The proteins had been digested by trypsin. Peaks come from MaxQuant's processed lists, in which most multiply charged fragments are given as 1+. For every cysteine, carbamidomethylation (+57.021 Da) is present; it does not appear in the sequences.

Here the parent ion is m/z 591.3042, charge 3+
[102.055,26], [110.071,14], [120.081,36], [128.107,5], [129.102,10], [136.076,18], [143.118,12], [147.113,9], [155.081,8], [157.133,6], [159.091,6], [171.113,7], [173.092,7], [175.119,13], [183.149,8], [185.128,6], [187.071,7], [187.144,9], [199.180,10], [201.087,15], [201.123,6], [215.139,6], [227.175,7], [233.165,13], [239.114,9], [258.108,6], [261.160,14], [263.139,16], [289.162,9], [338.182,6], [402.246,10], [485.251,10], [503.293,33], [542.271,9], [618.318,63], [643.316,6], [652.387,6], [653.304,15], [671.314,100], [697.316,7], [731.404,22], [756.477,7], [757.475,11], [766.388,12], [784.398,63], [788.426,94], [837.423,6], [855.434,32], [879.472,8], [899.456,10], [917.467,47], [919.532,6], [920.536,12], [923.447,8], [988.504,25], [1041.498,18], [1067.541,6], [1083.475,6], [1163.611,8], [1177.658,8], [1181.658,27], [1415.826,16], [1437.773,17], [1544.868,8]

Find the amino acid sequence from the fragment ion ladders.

The neutral mass of the precursor (m/z 591.3042, 3+) is 1770.891 Da.

Starting from water plus a proton (19.018), the y series reads from the C-terminus:
y1 175.119: +156.101 = R
y2 289.162: +114.043 = N
y3 402.246: +113.084 = L/I
y4 503.293: +101.047 = T
y5 618.318: +115.025 = D
y6 731.404: +113.086 = L/I
y7 788.426: +57.022 = G
y8 917.467: +129.041 = E
y9 988.504: +71.037 = A
Subtracting the last y ion from MH+: 783.39 = an open gap

b ions read from the N-terminal end; the starting point is a proton (1.007):
b2 239.114: +238.107 = perhaps H + T (order unknown)
b3 338.182: +99.068 = V
b4 485.251: +147.069 = F
b5 542.271: +57.020 = G
b6 671.314: +129.043 = E
b7 784.398: +113.084 = L/I
b8 855.434: +71.036 = A
b 1041.498: +186.064 = perhaps W, or A + D, or E + G (order unknown)

Together the steps give [gap 238.107]VFGELAEGLDTLNR, with each open stretch written as its mass. Leu and Ile weigh the same, so both are written L.

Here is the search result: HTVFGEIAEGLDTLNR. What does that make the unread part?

HT weighs 238.107, for the gap of 238.107.
Peptide mass: 1770.890 Da (calculated).

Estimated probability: 99%
Fragment ions: b6 671.314, y7 788.426, y5 618.318, b7 784.398, y8 917.467, F immonium 120.081, y4 503.293, b8 855.434, E immonium 102.055, y9 988.504, y6 731.404, b10 1041.498, int(AE) 201.087, b6-H2O 653.304, H immonium 110.071, y1 175.119, b7-H2O 766.388, int(GL-CO) 143.118, b4 485.251, y8-H2O 899.456, y3 402.246, b2 239.114, y2 289.162, int(TL-CO) 187.144, b5 542.271, int(AE-CO) 173.092, int(GE) 187.071, int(GL) 171.113, int(IA) 185.128, int(AEG) 258.108, int(TL) 215.139, int(TV) 201.123, int(IA-CO) 157.133, a6 643.316, b8-H2O 837.423, b3 338.182